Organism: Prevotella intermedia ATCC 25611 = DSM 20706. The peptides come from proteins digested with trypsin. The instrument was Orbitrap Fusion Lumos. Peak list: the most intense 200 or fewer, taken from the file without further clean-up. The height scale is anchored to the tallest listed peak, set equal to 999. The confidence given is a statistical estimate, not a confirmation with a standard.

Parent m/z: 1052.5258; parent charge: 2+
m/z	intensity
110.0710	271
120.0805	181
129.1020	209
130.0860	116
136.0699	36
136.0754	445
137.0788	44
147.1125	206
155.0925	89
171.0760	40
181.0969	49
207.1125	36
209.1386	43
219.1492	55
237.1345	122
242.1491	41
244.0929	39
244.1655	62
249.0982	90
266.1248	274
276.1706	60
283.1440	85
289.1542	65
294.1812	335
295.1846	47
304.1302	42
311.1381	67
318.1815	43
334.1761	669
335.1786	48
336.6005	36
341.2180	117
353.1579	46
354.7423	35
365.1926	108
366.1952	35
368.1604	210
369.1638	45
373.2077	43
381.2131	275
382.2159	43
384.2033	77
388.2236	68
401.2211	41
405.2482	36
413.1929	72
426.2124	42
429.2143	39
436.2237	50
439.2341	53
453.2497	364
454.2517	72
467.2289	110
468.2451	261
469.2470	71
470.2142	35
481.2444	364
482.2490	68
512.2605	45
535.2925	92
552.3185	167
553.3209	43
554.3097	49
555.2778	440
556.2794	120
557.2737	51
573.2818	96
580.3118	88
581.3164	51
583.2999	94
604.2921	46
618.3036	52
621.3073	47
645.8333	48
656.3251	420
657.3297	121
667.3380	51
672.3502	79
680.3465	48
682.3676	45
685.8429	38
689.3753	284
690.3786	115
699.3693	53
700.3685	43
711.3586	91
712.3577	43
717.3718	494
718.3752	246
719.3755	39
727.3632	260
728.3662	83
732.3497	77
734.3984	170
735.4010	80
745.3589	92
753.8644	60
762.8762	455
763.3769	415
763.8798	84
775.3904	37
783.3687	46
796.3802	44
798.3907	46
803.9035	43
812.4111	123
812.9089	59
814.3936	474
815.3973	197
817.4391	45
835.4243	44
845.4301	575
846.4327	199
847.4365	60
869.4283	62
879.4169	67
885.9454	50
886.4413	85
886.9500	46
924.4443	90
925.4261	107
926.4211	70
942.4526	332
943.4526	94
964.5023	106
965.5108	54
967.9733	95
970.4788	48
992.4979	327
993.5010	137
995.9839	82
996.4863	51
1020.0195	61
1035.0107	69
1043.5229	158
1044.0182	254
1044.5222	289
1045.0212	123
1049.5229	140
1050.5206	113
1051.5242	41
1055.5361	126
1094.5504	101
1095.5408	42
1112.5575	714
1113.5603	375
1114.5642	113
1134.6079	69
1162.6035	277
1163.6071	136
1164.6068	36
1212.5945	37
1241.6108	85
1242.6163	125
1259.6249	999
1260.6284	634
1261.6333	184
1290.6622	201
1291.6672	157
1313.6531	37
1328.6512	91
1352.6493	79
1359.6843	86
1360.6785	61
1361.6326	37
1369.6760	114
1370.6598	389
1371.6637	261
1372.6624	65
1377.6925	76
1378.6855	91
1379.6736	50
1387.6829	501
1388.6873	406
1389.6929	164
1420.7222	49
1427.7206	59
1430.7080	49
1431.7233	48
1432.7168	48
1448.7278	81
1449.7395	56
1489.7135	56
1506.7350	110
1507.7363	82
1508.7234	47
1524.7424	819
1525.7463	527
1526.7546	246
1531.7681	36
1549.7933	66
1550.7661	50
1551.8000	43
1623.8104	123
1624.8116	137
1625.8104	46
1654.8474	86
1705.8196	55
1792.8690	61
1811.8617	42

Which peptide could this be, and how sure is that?
LGYFVHQFGLQSATSSSFK (99%)

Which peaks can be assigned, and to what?
110.07 Imm-H, 120.08 Imm-F, 129.10 y1-H2O, 130.09 y1-NH3, 136.08 Imm-Y, 137.08 Imm-Y iso1, 147.11 y1, 209.14 internal VH-CO, 237.13 internal VH, 242.15 internal LQ, 266.12 internal HQ, 276.17 y2-H2O, 283.14 internal YF-CO, 294.18 y2, 295.18 y2 iso1, 311.14 internal YF, 318.18 internal FGL, 334.18 b3, 335.18 b3 iso1, 365.19 internal VHQ, 366.20 internal VHQ iso1, 368.16 internal GYF, 369.16 internal GYF iso1, 381.21 y3, 382.22 y3 iso1, 384.20 internal FVH, 413.19 internal HQF, 453.25 a4, 454.25 a4 iso1, 467.23 internal GYFV, 468.25 y4, 469.25 y4 iso1, 470.21 internal HQFG, 481.24 b4, 482.25 b4 iso1, 512.26 internal FVHQ, 552.32 a5, 553.32 a5 iso1, 555.28 y5, 556.28 y5 iso1, 580.31 b5, 581.32 b5 iso1, 621.31 y12-H2O^2, 645.83 b11^2, 656.33 y6, 657.33 y6 iso1, 680.35 b12-H2O^2, 689.38 a6, 690.38 a6 iso1, 717.37 b6, 718.38 b6 iso1, 719.38 b6 iso2, 727.36 y7, 728.37 y7 iso1, 753.86 y14-H2O^2, 762.88 y14^2, 763.38 y14^2 iso1, 763.88 y14^2 iso2, 775.39 b14^2, 796.38 y8-H2O, 803.90 y15-NH3^2, 812.41 y15^2, 812.91 y15^2 iso1, 814.39 y8, 815.40 y8 iso1, 817.44 a7, 845.43 b7, 846.43 b7 iso1, 847.44 b7 iso2, 885.95 y16^2, 886.44 y16^2 iso1, 886.95 y16^2 iso2, 924.44 y9-H2O, 925.43 y9-NH3, 926.42 y9-NH3 iso1, 942.45 y9, 943.45 y9 iso1, 964.50 a8, 965.51 a8 iso1, 970.48 b18-H2O^2, 992.50 b8, 993.50 b8 iso1, 995.98 y18^2, 996.49 y18^2 iso1, 1043.52 parent-H2O^2, 1044.02 parent-NH3^2, 1044.52 parent-NH3^2 iso1, 1045.02 parent-NH3^2 iso2, 1049.52 b9, 1050.52 b9 iso1, 1051.52 b9 iso2, 1055.54 y10, 1094.55 y11-H2O, 1112.56 y11, 1113.56 y11 iso1, 1114.56 y11 iso2, 1134.61 a10, 1162.60 b10, 1163.61 b10 iso1, 1164.61 b10 iso2, 1241.61 y12-H2O, 1242.62 y12-H2O iso1, 1259.62 y12, 1260.63 y12 iso1, 1261.63 y12 iso2, 1290.66 b11, 1291.67 b11 iso1, 1359.68 b12-H2O, 1360.68 b12-H2O iso1, 1369.68 y13-H2O, 1370.66 y13-NH3, 1371.66 y13-NH3 iso1, 1372.66 y13-NH3 iso2, 1377.69 b12, 1378.69 b12 iso1, 1387.68 y13, 1388.69 y13 iso1, 1389.69 y13 iso2, 1448.73 b13, 1449.74 b13 iso1, 1506.74 y14-H2O, 1507.74 y14-H2O iso1, 1524.74 y14, 1525.75 y14 iso1, 1526.75 y14 iso2, 1531.77 b14-H2O, 1623.81 y15, 1624.81 y15 iso1, 1625.81 y15 iso2, 1705.82 b16-H2O, 1792.87 b17-H2O

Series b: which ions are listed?
b3, b4, b5, b6, b7, b8, b9, b10, b11, b12, b13 and b14.

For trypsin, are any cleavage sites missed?
Missed sites: 0.

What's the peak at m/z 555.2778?
For m/z 555.2778, the assignment is y5: the last 5 residues (SSSFK), charge 1+.